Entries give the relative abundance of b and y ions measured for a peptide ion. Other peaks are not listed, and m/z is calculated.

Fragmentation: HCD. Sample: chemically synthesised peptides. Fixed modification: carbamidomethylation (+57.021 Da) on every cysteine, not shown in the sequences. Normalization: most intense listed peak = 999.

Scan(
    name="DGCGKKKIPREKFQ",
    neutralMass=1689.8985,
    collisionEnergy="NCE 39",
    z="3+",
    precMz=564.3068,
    masses=[147.076, 804.436, 679.917, 917.520, 587.359, 173.056, 333.086, 294.145, 1045.615, 699.388, 772.922, 402.722, 444.242, 523.311, 646.298, 759.932, 774.393, 887.477, 387.700, 390.108, 635.340],
    heights=[999, 629, 200, 180, 170, 160, 150, 140, 140, 130, 120, 110, 100, 70, 70, 60, 60, 60, 50, 50, 50],
    annotation=["y1", "y6", "y11²⁺", "y7", "y9²⁺", "b2", "b3", "y2", "y8", "b12²⁺", "b13²⁺", "y6²⁺", "b8²⁺", "y8²⁺", "b6", "y12²⁺", "b7", "b8", "b7²⁺", "b4", "b11²⁺"]
)

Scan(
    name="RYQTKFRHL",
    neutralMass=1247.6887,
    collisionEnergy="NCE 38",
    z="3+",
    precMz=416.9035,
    masses=[572.330, 320.172, 269.161, 448.230, 549.278, 425.262, 700.425, 490.775, 132.102, 677.373, 801.473, 824.441, 224.619, 980.542, 412.724, 559.304],
    heights=[999, 629, 450, 420, 210, 200, 200, 180, 150, 130, 100, 100, 50, 50, 40, 30],
    annotation=["y4", "b2", "y2", "b3", "b4", "y3", "y5", "b7²⁺", "y1", "b5", "y6", "b6", "b3²⁺", "b7", "b6²⁺", "b8²⁺"]
)

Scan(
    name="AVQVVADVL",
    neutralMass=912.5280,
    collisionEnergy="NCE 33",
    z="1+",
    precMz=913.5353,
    masses=[299.171, 398.240, 497.308, 683.372, 171.113, 568.345, 782.441, 231.170],
    heights=[999, 749, 240, 170, 110, 70, 30, 20],
    annotation=["b3", "b4", "b5", "b7", "b2", "b6", "b8", "y2"]
)

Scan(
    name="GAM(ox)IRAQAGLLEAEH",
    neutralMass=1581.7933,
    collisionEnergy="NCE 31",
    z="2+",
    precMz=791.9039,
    masses=[156.077, 1427.731, 356.156, 285.119, 1227.651, 985.525, 485.199, 1298.688, 1098.609, 493.266, 598.283, 549.808, 614.329, 744.382, 815.419, 768.389, 872.441, 436.724, 649.848, 839.426, 1038.521, 276.101, 545.286, 654.357, 711.367, 714.369, 616.324, 727.875, 763.393, 1194.623],
    heights=[999, 330, 230, 190, 160, 150, 140, 120, 110, 90, 80, 70, 70, 50, 50, 40, 40, 30, 30, 30, 30, 20, 20, 20, 20, 20, 10, 10, 10, 10],
    annotation=["y1", "b14", "y3", "y2", "b12", "b10", "y4", "b13", "b11", "b10²⁺", "y5", "b11²⁺", "b12²⁺", "b7", "b8", "y7", "b9", "b9²⁺", "b13²⁺", "y8", "y10", "b3", "b5", "y12²⁺", "y6", "b14²⁺", "b6", "y13²⁺", "y14²⁺", "y11"]
)

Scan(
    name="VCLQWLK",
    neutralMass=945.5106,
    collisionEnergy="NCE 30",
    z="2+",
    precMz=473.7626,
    masses=[687.419, 847.449, 260.106, 446.276, 574.335, 147.113, 424.228, 260.197, 373.190, 501.249, 800.412],
    heights=[999, 999, 460, 330, 250, 200, 190, 110, 40, 30, 20],
    annotation=["y5", "y6", "b2", "y3", "y4", "y1", "y6²⁺", "y2", "b3", "b4", "b6"]
)

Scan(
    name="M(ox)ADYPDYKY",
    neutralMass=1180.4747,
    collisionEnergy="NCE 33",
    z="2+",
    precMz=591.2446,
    masses=[219.080, 334.107, 685.319, 310.176, 473.239, 848.383, 497.170, 182.081, 963.409, 588.266, 1034.447, 343.163, 709.250, 594.223, 872.313, 424.695],
    heights=[999, 969, 949, 749, 589, 350, 270, 190, 190, 120, 110, 100, 100, 50, 50, 20],
    annotation=["b2", "b3", "y5", "y2", "y3", "y6", "b4", "y1", "y7", "y4", "y8", "y5²⁺", "b6", "b5", "b7", "y6²⁺"]
)

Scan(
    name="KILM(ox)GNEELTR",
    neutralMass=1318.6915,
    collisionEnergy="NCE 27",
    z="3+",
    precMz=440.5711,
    masses=[389.251, 276.167, 518.293, 647.336, 802.413, 175.119, 355.270, 502.306, 673.370, 195.129, 401.710, 242.186, 931.455, 251.657, 559.327, 818.400],
    heights=[999, 529, 529, 290, 210, 200, 190, 120, 120, 80, 70, 60, 60, 50, 40, 20],
    annotation=["y3", "y2", "y4", "y5", "b7", "y1", "b3", "b4", "b6", "y3²⁺", "b7²⁺", "b2", "b8", "b4²⁺", "b5", "y7"]
)